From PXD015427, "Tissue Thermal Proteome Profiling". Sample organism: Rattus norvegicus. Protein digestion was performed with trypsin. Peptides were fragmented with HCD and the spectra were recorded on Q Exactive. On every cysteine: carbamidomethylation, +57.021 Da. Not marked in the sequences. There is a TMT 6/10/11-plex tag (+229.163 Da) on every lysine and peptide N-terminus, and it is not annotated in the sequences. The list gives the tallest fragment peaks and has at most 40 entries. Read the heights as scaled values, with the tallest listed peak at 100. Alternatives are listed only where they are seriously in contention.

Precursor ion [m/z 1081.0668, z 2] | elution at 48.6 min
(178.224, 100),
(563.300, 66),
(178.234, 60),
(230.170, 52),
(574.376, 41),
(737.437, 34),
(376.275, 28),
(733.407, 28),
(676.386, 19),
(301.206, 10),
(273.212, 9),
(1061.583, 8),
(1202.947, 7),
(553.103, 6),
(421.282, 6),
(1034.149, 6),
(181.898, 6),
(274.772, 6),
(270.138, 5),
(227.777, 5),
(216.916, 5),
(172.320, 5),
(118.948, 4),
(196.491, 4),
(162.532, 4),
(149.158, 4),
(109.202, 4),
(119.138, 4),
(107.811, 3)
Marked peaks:
230.170,cleaved tag
273.212,a1
301.206,b1
376.275,y1
563.300,b3
574.376,y3
676.386,b4
733.407,b5
737.437,y4
1061.583,b9
First choice: AFDLGATGVM[+15.9949]TDYPTK
Assignment confidence: 0.99
Mods: oxidation on M10
Formula: C91[13C]8H155N19[15N]2O30S
Calculated mass: 2160.1179 Da
Precursor mass error: +0.6 ppm
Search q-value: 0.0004
From protein: Lysophospholipase D GDPD1 (Gdpd1, Q0VGK4)
Species: Rattus norvegicus
Precursor neutral mass: 2160.119 Da
Residues the ladder does not order: F2-D3, A6-V9, M10-D12, P14-T15